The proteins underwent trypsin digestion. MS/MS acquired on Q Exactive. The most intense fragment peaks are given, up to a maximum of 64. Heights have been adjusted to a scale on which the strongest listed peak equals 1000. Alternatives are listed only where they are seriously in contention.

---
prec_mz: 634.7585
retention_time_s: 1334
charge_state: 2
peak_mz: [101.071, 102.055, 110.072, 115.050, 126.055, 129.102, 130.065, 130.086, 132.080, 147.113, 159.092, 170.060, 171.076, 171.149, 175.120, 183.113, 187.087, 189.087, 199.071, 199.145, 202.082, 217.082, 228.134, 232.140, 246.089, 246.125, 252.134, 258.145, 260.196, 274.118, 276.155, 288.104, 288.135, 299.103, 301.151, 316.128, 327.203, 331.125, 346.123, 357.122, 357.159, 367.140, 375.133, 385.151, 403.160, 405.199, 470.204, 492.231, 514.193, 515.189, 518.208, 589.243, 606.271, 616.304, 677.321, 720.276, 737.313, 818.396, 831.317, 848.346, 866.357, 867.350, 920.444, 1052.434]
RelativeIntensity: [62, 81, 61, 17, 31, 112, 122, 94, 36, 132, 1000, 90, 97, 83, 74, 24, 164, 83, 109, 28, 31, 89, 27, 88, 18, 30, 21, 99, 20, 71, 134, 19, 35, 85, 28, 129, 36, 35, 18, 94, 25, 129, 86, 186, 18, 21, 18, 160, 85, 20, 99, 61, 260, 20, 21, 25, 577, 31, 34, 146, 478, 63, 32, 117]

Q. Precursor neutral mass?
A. Take the m/z, subtract 1.00728, multiply what remains by 2, and you get 1267.502 Da.

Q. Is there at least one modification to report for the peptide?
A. No, none.

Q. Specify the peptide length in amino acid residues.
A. Number of residues: 10.

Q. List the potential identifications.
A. ESWEMNSEEK 99%

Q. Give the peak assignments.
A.
* 147.113 = y1
* 276.155 = y2
* 405.199 = y3
* 492.231 = y4
* 606.271 = y5
* 737.313 = y6
* 866.357 = y7
* 1052.434 = y8
* 217.082 = b2
* 403.160 = b3
* 129.102 = y1-H2O
* 130.086 = y1-NH3
* 258.145 = y2-H2O
* 589.243 = y5-NH3
* 848.346 = y7-H2O
* 518.208 = y8-NH3 2+
* 199.071 = b2-H2O
* 385.151 = b3-H2O
* 514.193 = b4-H2O
* 102.055 = a1
* 189.087 = a2
* 202.082 = int NS
* 246.089 = int MN
* 246.125 = int SW-CO
* 274.118 = int SW
* 288.135 = int WE-CO
* 316.128 = int WE
* 331.125 = int NSE
* 346.123 = int SEE
* 357.122 = int EMN-H2O
* 375.133 = int EMN
* 159.092 = imm. W

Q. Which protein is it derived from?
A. Peptidyl-prolyl cis-trans isomerase FKBP4 (FKBP4, Q02790), residues 257 to 266.

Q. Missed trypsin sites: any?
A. No, none.

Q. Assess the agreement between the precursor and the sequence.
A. With a calculated m/z of 634.7586, the error comes to -0.2 ppm.

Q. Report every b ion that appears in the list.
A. b2 and b3.